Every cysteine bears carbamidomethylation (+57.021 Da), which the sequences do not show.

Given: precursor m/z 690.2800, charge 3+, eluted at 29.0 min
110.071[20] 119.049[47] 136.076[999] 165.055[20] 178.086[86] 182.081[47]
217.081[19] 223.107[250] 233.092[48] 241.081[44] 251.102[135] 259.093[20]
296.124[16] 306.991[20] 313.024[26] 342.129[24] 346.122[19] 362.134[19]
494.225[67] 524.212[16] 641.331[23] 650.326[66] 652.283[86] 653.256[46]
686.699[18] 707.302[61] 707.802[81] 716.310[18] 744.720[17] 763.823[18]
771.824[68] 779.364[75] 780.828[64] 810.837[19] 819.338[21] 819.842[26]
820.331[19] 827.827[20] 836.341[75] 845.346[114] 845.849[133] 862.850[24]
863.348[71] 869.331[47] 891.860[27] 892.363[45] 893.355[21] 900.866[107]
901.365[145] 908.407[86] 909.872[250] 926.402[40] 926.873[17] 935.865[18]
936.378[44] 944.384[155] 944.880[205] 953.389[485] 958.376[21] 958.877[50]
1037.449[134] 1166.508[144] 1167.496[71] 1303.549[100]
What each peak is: 110.07: immonium H; 136.08: immonium Y; 182.08: y(1); 217.08: int. SE; 223.11: a(2); 233.09: b(2)-H2O; 241.08: int. EE-H2O; 251.10: b(2); 259.09: int. EE; 296.12: y(2); 346.12: int. SEE; 362.13: b(3)-H2O; 494.23: y(4); 524.21: int. EEQH; 650.33: y(5); 652.28: y(10)++; 707.30: y(11)-H2O++; 707.80: y(11)-NH3++; 716.31: y(11)++; 771.82: y(12)-H2O++; 779.36: y(6); 780.83: y(12)++; 827.83: b(13)-H2O++; 836.34: y(13)-H2O++; 845.35: y(13)++; 845.85: y(13)++ isotope; 900.87: y(14)-H2O++; 901.37: y(14)-NH3++; 908.41: y(7); 909.87: y(14)++; 935.87: b(15)-NH3++; 944.38: b(15)++; 944.88: y(15)-NH3++; 953.39: y(15)++; 1037.45: y(8); 1166.51: y(9); 1303.55: y(10)
Match: YSEEEQHEEEERPTNY, secure, 99%
PTMs: none
Formula: C86H121N23O37
Mass error: -5.4 ppm
Explained intensity: 83%
Backbone bonds with an ion: 14 of 15
Protein match: Adenomatous polyposis coli protein (APC, P25054)
Location: 1147-1162
Organism: Homo sapiens
Neutral mass: 2067.818 Da

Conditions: The sample comes from Homo sapiens. The spectra were recorded with HCD fragmentation.